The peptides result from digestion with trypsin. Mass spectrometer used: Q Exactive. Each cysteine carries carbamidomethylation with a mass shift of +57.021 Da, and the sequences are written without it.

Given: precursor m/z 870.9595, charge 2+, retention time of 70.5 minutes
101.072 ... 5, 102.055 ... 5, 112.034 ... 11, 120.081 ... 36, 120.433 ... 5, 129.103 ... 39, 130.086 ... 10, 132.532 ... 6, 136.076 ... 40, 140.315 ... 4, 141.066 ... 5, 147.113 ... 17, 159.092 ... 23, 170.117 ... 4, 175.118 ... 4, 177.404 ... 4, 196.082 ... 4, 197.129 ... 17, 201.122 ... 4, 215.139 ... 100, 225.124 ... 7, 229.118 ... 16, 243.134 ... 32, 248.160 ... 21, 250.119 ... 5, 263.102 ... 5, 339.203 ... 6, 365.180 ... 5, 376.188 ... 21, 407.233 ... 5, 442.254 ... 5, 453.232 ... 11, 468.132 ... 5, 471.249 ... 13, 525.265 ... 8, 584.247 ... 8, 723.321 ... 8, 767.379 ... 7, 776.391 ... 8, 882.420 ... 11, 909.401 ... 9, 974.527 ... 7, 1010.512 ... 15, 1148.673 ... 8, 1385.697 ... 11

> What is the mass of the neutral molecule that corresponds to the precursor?
(m/z − 1.00728) × 2 = 1739.904 Da.

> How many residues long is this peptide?
14 residues.

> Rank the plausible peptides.
#1 EIIDFIKDLENYTK (confidence 0.99)

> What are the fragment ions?
215.139: a2, 136.076: imm(Y), 129.103: y1-H2O, 120.081: imm(F), 243.134: b2, 376.188: internal IDF, 248.160: y2, 147.113: y1, 229.118: internal ID, 1010.512: y8, 471.249: b4, 882.420: y7, 1385.697: y11, 453.232: b4-H2O, 130.086: y1-NH3, 525.265: y4, 974.527: b8, 225.124: b2-H2O, 263.102: internal DF, 102.055: a1, 201.122: internal ID-CO

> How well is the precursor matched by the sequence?
Calc. m/z 870.9564, error +3.6 ppm.

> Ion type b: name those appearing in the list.
b2, b4 and b8.

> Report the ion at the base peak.
The identity of the m/z 215.139 peak is a2: the first 2 residues (EI), charge 1+, minus CO.